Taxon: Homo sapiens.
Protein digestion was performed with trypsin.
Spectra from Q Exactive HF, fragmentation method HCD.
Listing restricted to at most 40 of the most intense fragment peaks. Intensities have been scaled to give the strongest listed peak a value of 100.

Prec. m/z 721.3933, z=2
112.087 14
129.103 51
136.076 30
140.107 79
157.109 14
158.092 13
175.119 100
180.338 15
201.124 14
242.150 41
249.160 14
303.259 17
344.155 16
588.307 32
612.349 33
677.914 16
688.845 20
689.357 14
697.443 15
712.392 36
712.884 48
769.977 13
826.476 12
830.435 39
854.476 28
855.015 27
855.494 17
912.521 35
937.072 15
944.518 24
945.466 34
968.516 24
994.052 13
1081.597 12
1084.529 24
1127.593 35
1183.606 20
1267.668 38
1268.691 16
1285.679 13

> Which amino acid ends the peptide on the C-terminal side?
Arginine, R.

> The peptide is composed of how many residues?
13 residues in total.

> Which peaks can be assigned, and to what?
112.087 R-NH3 immonium, 157.109 y1-H2O, 158.092 y1-NH3, 175.119 y1, 242.150 b3, 344.155 y3-NH3, 588.307 y5, 612.349 b6, 712.392 prec-H2O^2, 712.884 prec-NH3^2, 826.476 a8, 830.435 y7, 854.476 b8, 945.466 y8, 968.516 b9, 1081.597 b10, 1084.529 y9-NH3, 1183.606 y10-NH3, 1267.668 b12

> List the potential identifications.
GAIVRDLENLGER (0.99)